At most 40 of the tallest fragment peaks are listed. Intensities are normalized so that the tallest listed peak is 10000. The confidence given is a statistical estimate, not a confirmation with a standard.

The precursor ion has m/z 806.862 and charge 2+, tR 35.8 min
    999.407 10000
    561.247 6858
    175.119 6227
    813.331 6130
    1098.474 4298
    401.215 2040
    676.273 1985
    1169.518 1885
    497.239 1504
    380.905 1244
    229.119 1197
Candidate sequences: {"LGDGTAVWHDC[Carbamidomethyl]PER": "99%"}
Elemental formula: C68H101N21O23S
Explained intensity: 94%
Cleavages seen: 8 of 13
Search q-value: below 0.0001
Fragment ions: y1 = 175.12, y3 = 401.22, b6-H2O = 497.24, y4 = 561.25, y5 = 676.27, y6 = 813.33, y7 = 999.41, y8 = 1098.47, y9 = 1169.52

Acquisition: Sample origin: Paracoccus denitrificans PD1222. Sample details: strain: PD1222; material: cells; time: mid-exponential phase; extract: SDS lysate, tryptic peptides (SP3). The proteins underwent trypsin digestion. Mass spectrometer: Q Exactive.